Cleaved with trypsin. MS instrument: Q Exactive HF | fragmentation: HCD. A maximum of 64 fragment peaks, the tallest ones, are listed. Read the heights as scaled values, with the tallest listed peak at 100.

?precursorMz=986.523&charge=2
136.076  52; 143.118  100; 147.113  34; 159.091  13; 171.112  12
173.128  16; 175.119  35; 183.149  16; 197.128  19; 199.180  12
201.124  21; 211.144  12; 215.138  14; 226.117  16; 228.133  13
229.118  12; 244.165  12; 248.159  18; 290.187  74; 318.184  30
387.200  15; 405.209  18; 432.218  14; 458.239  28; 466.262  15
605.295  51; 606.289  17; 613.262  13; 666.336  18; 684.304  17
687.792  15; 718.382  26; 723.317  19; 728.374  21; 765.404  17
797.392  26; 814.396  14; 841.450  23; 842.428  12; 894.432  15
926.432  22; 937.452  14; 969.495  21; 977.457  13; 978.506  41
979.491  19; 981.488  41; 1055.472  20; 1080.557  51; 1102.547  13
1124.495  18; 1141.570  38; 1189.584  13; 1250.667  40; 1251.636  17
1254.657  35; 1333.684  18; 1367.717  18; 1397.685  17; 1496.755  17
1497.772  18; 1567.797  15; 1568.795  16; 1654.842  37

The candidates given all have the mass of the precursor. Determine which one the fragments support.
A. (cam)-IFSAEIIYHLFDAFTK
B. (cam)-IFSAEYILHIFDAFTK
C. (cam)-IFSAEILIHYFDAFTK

Answer A: (cam)-IFSAEIIYHLFDAFTK. b and y ions that find a matching peak: 17 for A, 14 for B and 15 for C.

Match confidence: good, 90%
Fragment matches: y1 = 147.113 | y2 = 248.159 | y4 = 466.262 | y6 = 728.374 | y7 = 841.450 | y8 = 978.506 | y9 = 1141.570 | y10 = 1254.657 | y11 = 1367.717 | y12 = 1496.755 | y13 = 1567.797 | y14 = 1654.842 | b1 = 171.112 | b2 = 318.184 | b3 = 405.209 | b5 = 605.295 | b6 = 718.382 | b3-H2O = 387.200 | b4-H2O = 458.239 | a1 = 143.118 | a2 = 290.187 | immonium Y = 136.076 | y12 13C = 1497.772 | y13 13C = 1568.795